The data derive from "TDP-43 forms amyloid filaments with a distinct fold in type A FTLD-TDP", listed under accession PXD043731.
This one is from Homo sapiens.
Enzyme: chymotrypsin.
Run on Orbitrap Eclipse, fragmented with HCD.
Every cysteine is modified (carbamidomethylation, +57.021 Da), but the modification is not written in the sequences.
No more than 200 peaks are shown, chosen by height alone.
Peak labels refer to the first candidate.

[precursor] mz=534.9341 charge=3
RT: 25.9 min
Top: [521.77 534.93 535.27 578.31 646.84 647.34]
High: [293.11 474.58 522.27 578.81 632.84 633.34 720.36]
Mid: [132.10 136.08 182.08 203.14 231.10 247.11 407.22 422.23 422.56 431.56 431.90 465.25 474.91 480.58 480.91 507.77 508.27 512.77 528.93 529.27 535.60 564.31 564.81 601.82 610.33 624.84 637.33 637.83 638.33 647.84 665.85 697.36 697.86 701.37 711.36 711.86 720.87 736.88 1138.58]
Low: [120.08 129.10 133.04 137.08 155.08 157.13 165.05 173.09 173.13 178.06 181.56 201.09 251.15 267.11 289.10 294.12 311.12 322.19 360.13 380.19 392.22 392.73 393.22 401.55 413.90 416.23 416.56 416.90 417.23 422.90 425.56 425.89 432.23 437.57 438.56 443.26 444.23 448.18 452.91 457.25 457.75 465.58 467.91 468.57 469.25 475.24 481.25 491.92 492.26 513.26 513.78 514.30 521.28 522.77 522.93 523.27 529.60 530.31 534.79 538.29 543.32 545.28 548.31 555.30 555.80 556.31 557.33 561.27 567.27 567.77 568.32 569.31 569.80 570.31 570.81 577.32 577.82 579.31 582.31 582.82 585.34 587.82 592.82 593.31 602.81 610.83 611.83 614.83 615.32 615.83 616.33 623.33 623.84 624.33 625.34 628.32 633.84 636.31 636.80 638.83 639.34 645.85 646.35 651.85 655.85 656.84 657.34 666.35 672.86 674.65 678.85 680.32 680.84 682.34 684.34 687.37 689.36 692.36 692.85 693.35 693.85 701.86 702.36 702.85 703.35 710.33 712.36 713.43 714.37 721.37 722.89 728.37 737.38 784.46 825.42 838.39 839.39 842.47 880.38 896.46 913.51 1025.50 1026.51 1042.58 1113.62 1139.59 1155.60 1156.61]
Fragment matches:
136.08	immonium Y
137.08	immonium Y+i
173.09	a2
182.08	y1
201.09	b2
251.15	internal-IH
267.11	internal-HE
293.11	y2-18
294.12	y2-18+i
311.12	y2
380.19	internal-EIH
392.73	b7(2+)
393.22	b7(2+)+i
448.18	y3
457.25	b8(2+)
457.75	b8(2+)+i
491.92	y12(3+)
492.26	y12(3+)+i
512.77	b9-18(2+)
521.77	b9(2+)
522.27	b9(2+)+i
522.77	b9(2+)+2i
523.27	b9(2+)+3i
528.93	prec-18(3+)
529.27	prec-18(3+)+i
529.60	prec-18(3+)+2i
534.93	prec(3+)
535.27	prec(3+)+i
535.60	prec(3+)+2i
561.27	y4
567.27	y9(2+)
569.31	b10-18(2+)
569.80	b10-18(2+)+i
570.31	b10-18(2+)+2i
570.81	b10-18(2+)+3i
578.31	b10(2+)
578.81	b10(2+)+i
579.31	b10(2+)+2i
610.33	b6-18
636.31	y10-18(2+)
636.80	y10-17(2+)
637.83	b11-18(2+)
638.33	b11-18(2+)+i
638.83	b11-18(2+)+2i
646.84	b11(2+)
647.34	b11(2+)+i
647.84	b11(2+)+2i
692.85	y11-18(2+)
702.85	b12-17(2+)
703.35	b12-17(2+)+i
711.36	b12(2+)
711.86	b12(2+)+i
712.36	b12(2+)+2i
728.37	y12-18(2+)
896.46	b8-17
1025.50	b9-17
1026.51	b9-17+i
1138.58	b10-17
1139.59	b10-17+i
1155.60	b10
1156.61	b10+i
Top candidate: EAIRASREEIHEY
Assignment confidence: very strong
Formula: C68H107N21O24 | Monoisotopic mass: 1601.7798 Da | Share of listed intensity explained: 53% | Bonds covered: 9 of 12 | Termini: one end was not made by the enzyme